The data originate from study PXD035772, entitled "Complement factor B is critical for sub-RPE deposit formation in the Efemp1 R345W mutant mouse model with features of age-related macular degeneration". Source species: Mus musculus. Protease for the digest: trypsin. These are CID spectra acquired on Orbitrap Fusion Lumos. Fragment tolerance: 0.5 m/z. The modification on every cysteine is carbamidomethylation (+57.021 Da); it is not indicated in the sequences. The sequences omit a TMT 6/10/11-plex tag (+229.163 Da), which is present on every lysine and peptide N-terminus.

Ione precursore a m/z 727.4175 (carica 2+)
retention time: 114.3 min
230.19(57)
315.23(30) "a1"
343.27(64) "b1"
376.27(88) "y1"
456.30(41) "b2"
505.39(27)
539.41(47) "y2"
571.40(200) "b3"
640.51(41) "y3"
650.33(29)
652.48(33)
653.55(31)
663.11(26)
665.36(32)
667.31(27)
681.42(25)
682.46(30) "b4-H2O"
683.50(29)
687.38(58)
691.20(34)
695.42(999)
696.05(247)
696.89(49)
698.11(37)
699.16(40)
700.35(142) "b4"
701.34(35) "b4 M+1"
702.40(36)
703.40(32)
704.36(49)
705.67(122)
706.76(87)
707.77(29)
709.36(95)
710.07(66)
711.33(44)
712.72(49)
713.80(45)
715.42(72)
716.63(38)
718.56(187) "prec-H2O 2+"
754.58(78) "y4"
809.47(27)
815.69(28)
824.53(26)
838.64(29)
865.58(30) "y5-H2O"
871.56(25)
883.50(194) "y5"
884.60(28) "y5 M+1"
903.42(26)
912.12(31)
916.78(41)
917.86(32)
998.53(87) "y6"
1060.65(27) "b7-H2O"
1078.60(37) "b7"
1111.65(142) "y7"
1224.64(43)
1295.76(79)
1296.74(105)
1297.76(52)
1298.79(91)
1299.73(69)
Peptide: ILDENTYK - 0.99
Chemical formula: C60[13C]8H110N12[15N]2O20 | Mass error: -1.7 ppm | Explained intensity: 32% | Bond coverage: 7 of 7 | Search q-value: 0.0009 | Source protein: Transmembrane protein 106A (Tmem106a, Q8VC04) | Protein positions: 198-205 | Order not fixed by the main ion series: none